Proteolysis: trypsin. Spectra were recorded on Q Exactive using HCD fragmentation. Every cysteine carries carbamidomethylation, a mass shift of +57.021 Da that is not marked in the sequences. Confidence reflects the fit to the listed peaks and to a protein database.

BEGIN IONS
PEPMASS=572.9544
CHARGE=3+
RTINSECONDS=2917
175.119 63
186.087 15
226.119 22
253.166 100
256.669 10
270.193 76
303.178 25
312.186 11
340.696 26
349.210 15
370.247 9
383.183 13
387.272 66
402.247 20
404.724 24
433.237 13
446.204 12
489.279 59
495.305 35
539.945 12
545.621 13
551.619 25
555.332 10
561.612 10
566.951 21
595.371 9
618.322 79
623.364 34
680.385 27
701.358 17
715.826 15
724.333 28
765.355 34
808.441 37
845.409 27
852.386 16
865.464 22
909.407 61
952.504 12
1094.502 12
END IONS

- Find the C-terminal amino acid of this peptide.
  R, arginine.

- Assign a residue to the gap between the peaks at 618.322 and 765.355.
  The step is 147.033; methionine (M) with oxidation has residue mass 147.035 and matches it.

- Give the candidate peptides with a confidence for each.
  LRPQQGQGSM(ox)ESVQR, probability 99%

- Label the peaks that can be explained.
  y1 +R (175.119); y2 +Q (303.178); y3 +V (402.247); y4 +S (489.279); y5 +E (618.322); y6 +M(ox) (765.355); y6++ (383.183); y7 +S (852.386); y8 +G (909.407); y10 +GQ (1094.502); y13++ +PQQ (724.333); b2 +LR (270.193); b4 +PQ (495.305); b5 +Q (623.364); b5++ (312.186); b6 +G (680.385); b6++ (340.696); b7 +Q (808.441); b7++ (404.724); b8 +G (865.464); b8++ (433.237); b9 +S (952.504); y6-CH4SO (701.358); y8-CH4SO (845.409); y8-H2O++ (446.204); y13-NH3++ (715.826); b2-NH3 (253.166); a5 (595.371); prec-CH4SO+++ (551.619); prec-H2O+++ (566.951); int(QG) (186.087); int(PQ) (226.119)

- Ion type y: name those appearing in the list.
  y1, y2, y3, y4, y5, y6, y7, y8, y10 and y13.

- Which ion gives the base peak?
  m/z 253.166 is due to b2-NH3, that is, the first 2 residues (LR), charge 1+ after loss of ammonia.